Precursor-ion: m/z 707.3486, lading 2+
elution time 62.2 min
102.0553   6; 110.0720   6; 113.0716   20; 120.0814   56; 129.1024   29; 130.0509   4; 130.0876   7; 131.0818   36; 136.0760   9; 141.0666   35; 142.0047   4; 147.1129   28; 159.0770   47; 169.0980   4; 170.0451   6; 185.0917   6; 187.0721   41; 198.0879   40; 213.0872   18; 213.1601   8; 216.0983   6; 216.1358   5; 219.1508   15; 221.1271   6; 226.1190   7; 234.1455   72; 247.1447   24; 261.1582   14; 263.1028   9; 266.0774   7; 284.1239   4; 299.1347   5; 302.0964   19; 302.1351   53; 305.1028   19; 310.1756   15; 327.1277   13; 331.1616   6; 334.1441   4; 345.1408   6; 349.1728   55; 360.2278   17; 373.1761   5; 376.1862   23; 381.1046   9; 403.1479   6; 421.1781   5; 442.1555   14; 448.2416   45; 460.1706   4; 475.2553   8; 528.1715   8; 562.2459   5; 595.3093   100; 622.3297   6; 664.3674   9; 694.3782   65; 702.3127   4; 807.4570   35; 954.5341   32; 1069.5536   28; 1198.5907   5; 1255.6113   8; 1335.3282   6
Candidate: GTGEDFLVFVDSK - high, 99%
Chemical formula: C64H96N14O22 | Monoisotopic mass: 1412.6824 Da | Mass error: +0.2 ppm | Protein: Ribosome maturation protein SDO1/SBDS N-terminal domain-containing protein (SMACR_04847, A5AC82) | Position in protein: 14-26 | Organism: Sordaria macrospora | Precursor neutral mass: 1412.683 Da
Fragment annotation:
y5+: 595.31
y2+: 234.15
y6+: 694.38
immonium F: 120.08
y3+: 349.17
internal VDS: 302.14
b2+: 159.08
y4+: 448.24
internal GE: 187.07
b3-H2O+: 198.09
a2+: 131.08
y7+: 807.46
b2-H2O+: 141.07
y8+: 954.53
y1-H2O+: 129.10
y1+: 147.11
y9+: 1069.55
internal VF: 247.14
internal DFL: 376.19
internal GED: 302.10
internal FLV: 360.23
internal VF-CO: 219.15
b5-H2O+: 442.16
internal FL: 261.16
b4-H2O+: 327.13
internal DF: 263.10
internal LV: 213.16
internal DFLV: 475.26
y11+: 1255.61
y1-NH3+: 130.09
y3-H2O+: 331.16
b4+: 345.14
immonium E: 102.06
b3+: 216.10
internal TGED: 403.15
y10+: 1198.59
y2-H2O+: 216.14
b7-H2O+: 702.31
b5+: 460.17
internal VDS-H2O: 284.12

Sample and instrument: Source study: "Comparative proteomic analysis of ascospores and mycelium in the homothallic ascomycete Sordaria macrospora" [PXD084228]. The origin of the sample is Sordaria macrospora. Recorded for this sample: genotype: wild type; medium: SWG medium. Proteins were cut into peptides with trypsin. MS/MS on Q Exactive HF, fragmentation by HCD.